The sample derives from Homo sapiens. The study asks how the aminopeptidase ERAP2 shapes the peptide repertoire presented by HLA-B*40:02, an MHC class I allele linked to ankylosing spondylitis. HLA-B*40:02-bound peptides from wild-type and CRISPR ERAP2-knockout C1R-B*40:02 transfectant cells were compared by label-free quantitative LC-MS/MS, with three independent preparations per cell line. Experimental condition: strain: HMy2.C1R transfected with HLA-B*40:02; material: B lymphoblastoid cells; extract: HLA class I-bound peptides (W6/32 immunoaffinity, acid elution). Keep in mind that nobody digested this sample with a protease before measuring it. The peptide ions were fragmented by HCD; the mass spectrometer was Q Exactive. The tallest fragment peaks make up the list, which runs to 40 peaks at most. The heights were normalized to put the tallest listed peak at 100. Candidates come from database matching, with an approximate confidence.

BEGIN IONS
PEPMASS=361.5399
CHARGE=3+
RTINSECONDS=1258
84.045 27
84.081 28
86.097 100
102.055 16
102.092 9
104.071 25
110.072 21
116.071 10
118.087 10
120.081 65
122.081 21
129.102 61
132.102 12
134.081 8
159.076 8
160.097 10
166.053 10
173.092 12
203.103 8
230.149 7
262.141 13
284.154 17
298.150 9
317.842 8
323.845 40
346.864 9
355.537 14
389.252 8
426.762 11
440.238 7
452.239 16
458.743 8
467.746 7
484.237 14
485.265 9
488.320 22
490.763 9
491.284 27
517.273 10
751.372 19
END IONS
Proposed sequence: TERAHVRTL
Probability correct: 99%
Calculated mass: 1081.5992 Da | Precursor mass error: -1.3 ppm | Bond coverage: 5 of 8 | Taxon: Homo sapiens | Precursor neutral mass: 1081.598 Da | Residues the ladder does not order: R3-H5, R7-T8
Peak annotations: 84.05: imm(E-H2O), 86.10: imm(L/I), 102.06: imm(E), 110.07: imm(H), 132.10: y(1), 203.10: a(2), 298.15: b(5)++, 355.54: parent-H2O+++, 389.25: y(3), 426.76: y(7)++, 467.75: b(8)-NH3++, 488.32: y(4), 491.28: y(8)++